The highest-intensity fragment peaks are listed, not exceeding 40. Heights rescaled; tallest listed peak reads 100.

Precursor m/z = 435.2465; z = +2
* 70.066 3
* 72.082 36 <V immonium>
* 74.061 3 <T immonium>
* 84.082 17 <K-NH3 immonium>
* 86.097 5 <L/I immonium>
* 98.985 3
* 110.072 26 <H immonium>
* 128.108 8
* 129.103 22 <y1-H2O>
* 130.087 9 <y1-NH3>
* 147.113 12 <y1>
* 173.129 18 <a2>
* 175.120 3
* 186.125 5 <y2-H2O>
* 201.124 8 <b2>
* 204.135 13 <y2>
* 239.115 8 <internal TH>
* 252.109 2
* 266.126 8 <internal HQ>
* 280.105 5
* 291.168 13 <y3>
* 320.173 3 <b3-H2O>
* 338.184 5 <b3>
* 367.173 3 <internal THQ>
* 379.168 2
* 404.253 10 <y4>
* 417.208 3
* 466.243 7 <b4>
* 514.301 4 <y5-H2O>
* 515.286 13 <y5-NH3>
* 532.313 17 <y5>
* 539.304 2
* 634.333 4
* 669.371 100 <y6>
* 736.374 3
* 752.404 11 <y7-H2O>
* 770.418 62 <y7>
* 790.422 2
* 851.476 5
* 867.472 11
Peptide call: VTHQLSGK, very strong
Modified residues: none | Molecular formula: C37H64N12O12 | Error: +2.0 ppm | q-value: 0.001 | Protein match: Phosphoenolpyruvate carboxykinase (ATP) (pckA, A0A411IME6) | Protein positions: 108-115 | Taxon: Enterobacter cloacae

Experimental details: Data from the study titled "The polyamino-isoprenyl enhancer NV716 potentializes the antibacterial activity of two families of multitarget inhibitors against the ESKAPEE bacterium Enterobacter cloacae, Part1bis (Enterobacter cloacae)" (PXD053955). The sample originates from Enterobacter cloacae. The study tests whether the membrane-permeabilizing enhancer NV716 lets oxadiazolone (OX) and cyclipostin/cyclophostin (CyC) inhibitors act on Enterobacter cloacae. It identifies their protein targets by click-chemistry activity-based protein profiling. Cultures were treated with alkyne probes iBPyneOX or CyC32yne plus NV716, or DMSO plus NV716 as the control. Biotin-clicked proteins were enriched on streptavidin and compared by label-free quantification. The sample: strain: ATCC 23355; material: cell lysate; extract: streptavidin enrichment of click-labelled proteins. Digest: trypsin. Data were collected on Q Exactive Plus. Fragment m/z values are singly charged equivalents where a charge could be assigned, and as recorded otherwise.